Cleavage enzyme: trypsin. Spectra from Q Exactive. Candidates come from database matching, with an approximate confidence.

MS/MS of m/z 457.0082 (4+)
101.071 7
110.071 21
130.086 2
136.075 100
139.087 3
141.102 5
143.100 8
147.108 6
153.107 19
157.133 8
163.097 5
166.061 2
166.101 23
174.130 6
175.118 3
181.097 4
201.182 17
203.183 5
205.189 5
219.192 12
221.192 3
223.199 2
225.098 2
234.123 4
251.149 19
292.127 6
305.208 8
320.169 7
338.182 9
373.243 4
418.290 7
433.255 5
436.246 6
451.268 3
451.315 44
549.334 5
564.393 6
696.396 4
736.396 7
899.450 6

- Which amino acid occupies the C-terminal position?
  K = lysine.

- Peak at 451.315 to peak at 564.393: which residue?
  For a gap of 113.078, the match is leucine or isoleucine (L/I), with residue mass 113.084.

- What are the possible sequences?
  LHSLLGDYYQAIK(+304.21) (0.99)

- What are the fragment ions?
  451.315 y1+; 564.393 y2+; 251.149 b2+; 338.182 b3+; 451.268 b4+; 736.396 b7+; 899.450 b8+; 320.169 b3-H2O+; 433.255 b4-H2O+; 225.098 internal-HS; 292.127 internal-YQ; 101.071 Imm-Q; 110.071 Imm-H; 136.075 Imm-Y

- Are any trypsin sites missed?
  No missed cleavages.

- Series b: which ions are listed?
  b2, b3, b4, b7 and b8.